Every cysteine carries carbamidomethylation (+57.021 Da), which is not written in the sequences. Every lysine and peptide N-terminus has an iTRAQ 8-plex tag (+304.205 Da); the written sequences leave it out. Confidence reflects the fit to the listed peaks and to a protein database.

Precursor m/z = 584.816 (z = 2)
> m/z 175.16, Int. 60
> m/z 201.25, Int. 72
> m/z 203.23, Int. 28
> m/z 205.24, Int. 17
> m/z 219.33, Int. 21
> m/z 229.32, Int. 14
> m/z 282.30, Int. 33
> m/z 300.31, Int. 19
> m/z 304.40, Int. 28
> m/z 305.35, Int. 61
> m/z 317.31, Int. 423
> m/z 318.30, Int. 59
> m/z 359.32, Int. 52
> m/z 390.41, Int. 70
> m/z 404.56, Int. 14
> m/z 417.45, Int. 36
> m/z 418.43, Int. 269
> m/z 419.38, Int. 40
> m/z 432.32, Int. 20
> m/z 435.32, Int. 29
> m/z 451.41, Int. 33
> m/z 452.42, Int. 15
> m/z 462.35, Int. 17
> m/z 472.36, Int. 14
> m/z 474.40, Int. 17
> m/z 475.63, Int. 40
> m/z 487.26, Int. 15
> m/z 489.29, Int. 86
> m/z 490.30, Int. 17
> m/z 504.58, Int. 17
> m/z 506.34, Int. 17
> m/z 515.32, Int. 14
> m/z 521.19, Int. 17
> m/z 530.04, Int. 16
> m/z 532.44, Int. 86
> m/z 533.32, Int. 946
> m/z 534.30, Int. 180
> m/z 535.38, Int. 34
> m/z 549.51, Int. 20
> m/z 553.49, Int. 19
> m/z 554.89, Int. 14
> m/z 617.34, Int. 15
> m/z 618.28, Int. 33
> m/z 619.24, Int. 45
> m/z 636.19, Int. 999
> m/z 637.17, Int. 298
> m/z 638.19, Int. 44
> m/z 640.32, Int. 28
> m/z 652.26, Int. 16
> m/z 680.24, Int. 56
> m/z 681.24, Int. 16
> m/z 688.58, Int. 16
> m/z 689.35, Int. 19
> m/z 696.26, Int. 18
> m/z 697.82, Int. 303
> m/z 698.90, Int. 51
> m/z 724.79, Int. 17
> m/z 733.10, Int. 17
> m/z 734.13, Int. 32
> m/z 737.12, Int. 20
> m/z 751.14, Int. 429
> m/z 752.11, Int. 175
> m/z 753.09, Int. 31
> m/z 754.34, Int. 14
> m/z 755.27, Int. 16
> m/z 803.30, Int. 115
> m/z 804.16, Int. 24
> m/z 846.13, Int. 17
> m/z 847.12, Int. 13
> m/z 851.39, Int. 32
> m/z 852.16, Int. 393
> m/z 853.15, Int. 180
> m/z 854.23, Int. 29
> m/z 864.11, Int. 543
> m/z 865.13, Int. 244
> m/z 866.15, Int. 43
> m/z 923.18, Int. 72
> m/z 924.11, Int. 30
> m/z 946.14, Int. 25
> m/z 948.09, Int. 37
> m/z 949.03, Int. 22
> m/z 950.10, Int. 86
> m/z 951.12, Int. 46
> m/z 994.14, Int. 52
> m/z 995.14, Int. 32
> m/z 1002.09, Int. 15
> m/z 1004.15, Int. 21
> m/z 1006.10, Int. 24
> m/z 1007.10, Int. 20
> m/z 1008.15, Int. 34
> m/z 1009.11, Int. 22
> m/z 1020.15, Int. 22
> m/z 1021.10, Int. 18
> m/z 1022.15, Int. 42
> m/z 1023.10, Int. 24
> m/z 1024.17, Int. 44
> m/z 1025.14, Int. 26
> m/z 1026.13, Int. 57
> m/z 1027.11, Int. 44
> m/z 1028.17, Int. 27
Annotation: 175.16 [y1]; 317.31 [y3]; 489.29 [y5]; 636.19 [y6]; 751.14 [y7]; 418.43 [b1]; 533.32 [b2]; 680.24 [b3]; 852.16 [b5]; 618.28 [y6-H2O]; 619.24 [y6-NH3]; 419.38 [b1+i]; 490.30 [y5+i]; 534.30 [b2+i]; 637.17 [y6+i]; 681.24 [b3+i]; 752.11 [y7+i]; 853.15 [b5+i]
Hits:
1) IDFGDAAR - 0.99
Formula: C44[13C]7H81N14[15N]O16
Monoisotopic mass: 1167.6191 Da
Protein: Guanine nucleotide-binding protein G(i) subunit alpha-1 (Gnai1, P10824)
Residues: 93-100
Measured neutral mass: 1167.617 Da

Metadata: Species sampled: Rattus rattus. Recorded for this sample: material: INS-1E insulinoma cells; strain: INS-1E. The sample was digested using trypsin. Instrument used: LTQ Orbitrap Velos. Fragmentation used: CID. MS2 resolution: low (0.5 m/z tolerance).